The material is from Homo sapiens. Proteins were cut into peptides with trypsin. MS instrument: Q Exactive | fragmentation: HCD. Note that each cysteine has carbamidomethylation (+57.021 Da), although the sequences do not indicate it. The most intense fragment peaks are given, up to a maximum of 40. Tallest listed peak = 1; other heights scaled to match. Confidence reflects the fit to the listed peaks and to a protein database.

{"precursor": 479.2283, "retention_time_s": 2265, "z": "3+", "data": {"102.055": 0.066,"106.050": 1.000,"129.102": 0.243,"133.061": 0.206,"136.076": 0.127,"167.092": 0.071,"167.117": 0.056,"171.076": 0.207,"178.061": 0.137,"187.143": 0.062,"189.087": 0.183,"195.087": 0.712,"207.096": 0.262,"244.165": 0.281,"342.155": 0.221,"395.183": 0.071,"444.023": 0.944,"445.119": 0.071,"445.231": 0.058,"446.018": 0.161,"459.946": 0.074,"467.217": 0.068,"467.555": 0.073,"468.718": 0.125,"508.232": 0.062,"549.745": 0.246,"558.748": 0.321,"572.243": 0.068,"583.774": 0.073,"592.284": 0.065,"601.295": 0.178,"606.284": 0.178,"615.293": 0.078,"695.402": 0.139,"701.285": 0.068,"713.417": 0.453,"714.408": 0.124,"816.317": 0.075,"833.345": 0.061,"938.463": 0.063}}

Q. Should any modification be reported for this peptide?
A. No, there is none to report.

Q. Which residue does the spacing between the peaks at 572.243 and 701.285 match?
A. Taking the difference yields 129.042, in agreement with glutamate (E), residue mass 129.043.

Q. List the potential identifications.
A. GHFTEEDKATITS, almost certain, 99%

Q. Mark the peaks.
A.
102.06 → Imm-E
106.05 → y1
167.09 → a2
189.09 → y2-H2O
195.09 → b2
207.10 → y2
342.16 → b3
508.23 → b9(2+)
549.75 → b10-H2O(2+)
558.75 → b10(2+)
572.24 → b5
606.28 → b11-H2O(2+)
615.29 → b11(2+)
701.29 → b6
816.32 → b7

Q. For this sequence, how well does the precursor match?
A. m/z calculated: 479.2282. Resulting error: +0.3 ppm.

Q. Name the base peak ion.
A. The peak at m/z 106.050 is the ion y1, which here means the last residue (S), charge 1+.

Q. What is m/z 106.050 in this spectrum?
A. The ion observed at m/z 106.050 is y1. It represents the last residue (S), charge 1+.

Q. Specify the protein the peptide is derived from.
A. Hemoglobin subunit gamma-2 (HBG2, P69892), residues 2 to 14; the same sequence is also encoded elsewhere (other genes: 1).